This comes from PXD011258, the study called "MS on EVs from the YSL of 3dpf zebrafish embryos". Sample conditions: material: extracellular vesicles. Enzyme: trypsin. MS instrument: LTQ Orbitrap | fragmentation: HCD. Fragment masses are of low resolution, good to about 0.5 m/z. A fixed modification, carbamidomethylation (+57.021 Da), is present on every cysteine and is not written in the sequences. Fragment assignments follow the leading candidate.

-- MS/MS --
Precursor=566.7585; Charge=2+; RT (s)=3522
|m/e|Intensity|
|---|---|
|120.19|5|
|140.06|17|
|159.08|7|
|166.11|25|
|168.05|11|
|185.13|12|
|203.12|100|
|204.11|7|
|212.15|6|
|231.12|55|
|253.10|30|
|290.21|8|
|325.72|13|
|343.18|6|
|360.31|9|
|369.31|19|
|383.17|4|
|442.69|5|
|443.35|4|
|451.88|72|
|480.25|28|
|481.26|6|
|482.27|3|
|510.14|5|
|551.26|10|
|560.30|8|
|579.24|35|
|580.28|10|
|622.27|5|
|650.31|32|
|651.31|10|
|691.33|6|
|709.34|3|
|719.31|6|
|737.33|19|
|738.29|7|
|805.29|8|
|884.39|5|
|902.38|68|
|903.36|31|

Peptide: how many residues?
It has 10 residues.

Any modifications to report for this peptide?
The answer is no.

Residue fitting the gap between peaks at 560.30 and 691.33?
Measured gap 131.03 versus residue mass 131.04: a match to methionine (M).

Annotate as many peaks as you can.
ion	m/z
y1	166.11
y2	253.10
y5	560.30
y6	691.33
y7	805.29
y8	902.38
y8^2+	451.88
b2	231.12
y8-18	884.39
y8-18^2+	442.69
a2	203.12
imm(F)	120.19
y8 isotope	903.36

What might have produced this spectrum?
* TEPNMHVASF (0.99)

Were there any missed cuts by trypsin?
It has none.

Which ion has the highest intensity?
For m/z 203.12, the assignment is a2: the first 2 residues (TE), charge 1+, minus CO.

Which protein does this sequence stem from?
Vitellogenin 6 precursor (vtg6, A0A8M1NG90), residues 588 to 597 (shared; other genes: 1).